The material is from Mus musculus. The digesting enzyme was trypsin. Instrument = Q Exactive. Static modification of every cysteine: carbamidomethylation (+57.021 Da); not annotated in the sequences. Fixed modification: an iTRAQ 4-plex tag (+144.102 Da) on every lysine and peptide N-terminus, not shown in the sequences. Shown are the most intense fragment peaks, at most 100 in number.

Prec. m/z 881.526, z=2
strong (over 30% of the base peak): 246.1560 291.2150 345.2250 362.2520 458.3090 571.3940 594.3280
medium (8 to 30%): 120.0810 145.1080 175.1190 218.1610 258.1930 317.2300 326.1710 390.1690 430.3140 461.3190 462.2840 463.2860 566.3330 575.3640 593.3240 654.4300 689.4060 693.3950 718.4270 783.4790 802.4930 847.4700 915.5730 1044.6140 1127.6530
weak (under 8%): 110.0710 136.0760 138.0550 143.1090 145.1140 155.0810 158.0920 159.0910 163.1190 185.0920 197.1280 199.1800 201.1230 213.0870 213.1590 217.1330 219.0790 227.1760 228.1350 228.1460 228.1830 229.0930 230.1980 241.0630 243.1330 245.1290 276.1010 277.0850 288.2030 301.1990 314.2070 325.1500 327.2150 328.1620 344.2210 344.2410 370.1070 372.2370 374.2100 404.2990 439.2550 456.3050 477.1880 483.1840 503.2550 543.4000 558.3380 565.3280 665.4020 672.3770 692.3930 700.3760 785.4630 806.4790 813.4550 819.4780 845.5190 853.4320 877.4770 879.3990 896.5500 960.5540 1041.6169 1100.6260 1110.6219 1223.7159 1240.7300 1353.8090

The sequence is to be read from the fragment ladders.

Since the precursor at m/z 881.526 has charge 2+, its neutral mass is 1761.037 Da.

From a start of water plus a proton (19.018), the y ions read from the C-terminal end:
y1 291.2150: +272.1972 = K(+144.10)
y2 362.2520: +71.0370 = A
y3 461.3190: +99.0670 = V
y4 575.3640: +114.0450 = N
y5 689.4060: +114.0420 = N
y6 802.4930: +113.0870 = L/I
y7 915.5730: +113.0800 = L/I
y8 1044.6140: +129.0410 = E
From the final y ion to the whole peptide (MH+): 717.43 = a gap, left open

We read the b series from the N-terminus, starting from a proton (1.007):
b1 246.1560: +245.1487 = T with the terminal +144.10
b2 345.2250: +99.0690 = V
b3 458.3090: +113.0840 = L/I
b4 571.3940: +113.0850 = L/I
b5 718.4270: +147.0330 = M(+15.99)
b6 847.4700: +129.0430 = E
b7 960.5540: +113.0840 = L/I

Match: TVLIM(+15.99)ELINNVAK, calculated mass 1761.031 Da. These steps cannot tell L from I.

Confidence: very high, 99%
Annotation:
145.1080  cleaved tag
199.1800  int LI-CO
213.1590  int VL
218.1610  a1
227.1760  int LI
228.1350  int IN
229.0930  int NN
243.1330  int EL
246.1560  b1
277.0850  int M(+15.99)E
291.2150  y1
317.2300  a2
327.2150  b2-H2O
328.1620  int NNV
344.2410  y2-H2O
345.2250  b2
362.2520  y2
374.2100  int LIM(+15.99)
390.1690  int IM(+15.99)E
430.3140  a3
458.3090  b3
461.3190  y3
503.2550  int LIM(+15.99)E
543.4000  a4
558.3380  y4-NH3
571.3940  b4
575.3640  y4
654.4300  b5-CH4SO
672.3770  y5-NH3
689.4060  y5
718.4270  b5
785.4630  y6-NH3
802.4930  y6
819.4780  a6
847.4700  b6
896.5500  b7-CH4SO
915.5730  y7
960.5540  b7
1044.6140  y8
1127.6530  y9-CH4SO
1240.7300  y10-CH4SO